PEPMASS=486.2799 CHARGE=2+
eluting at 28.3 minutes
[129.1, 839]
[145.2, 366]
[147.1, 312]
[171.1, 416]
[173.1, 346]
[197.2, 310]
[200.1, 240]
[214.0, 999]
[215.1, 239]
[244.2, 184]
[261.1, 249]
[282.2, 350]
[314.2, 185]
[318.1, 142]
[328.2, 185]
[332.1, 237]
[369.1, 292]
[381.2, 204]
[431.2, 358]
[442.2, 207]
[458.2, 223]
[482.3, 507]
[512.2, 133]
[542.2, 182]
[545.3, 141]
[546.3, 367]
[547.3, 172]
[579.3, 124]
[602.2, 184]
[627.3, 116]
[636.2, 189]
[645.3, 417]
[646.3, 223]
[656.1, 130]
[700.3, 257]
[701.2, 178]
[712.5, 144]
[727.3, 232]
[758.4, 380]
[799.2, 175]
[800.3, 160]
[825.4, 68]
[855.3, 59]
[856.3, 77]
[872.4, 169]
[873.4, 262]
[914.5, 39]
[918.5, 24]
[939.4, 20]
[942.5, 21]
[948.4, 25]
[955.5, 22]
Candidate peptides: {"VNIVDVANK": "50%", "VNLVDVANK": "50%"}
The I/L forms fit the peaks equally well.
Precursor neutral mass: 970.545 Da
Identified fragments under the best match:
147.1,y1+
261.1,y2+
332.1,y3+
431.2,y4+
546.3,y5+
645.3,y6+
758.4,y7+
872.4,y8+
214.0,b2+
825.4,b8+
129.1,y1-H2O+
244.2,y2-NH3+
314.2,y3-H2O+
627.3,y6-H2O+
855.3,y8-NH3+
547.3,y5+ M+1
646.3,y6+ M+1

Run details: Derived from Xenopus laevis. Sample conditions: material: egg extract; extract: biotinylated H3.3 N-terminal tail peptide pull-down, streptavidin beads. enzyme=trypsin. Peptides were fragmented with HCD and the spectra were recorded on Orbitrap Fusion. Fragment masses are of low resolution, good to about 0.5 m/z.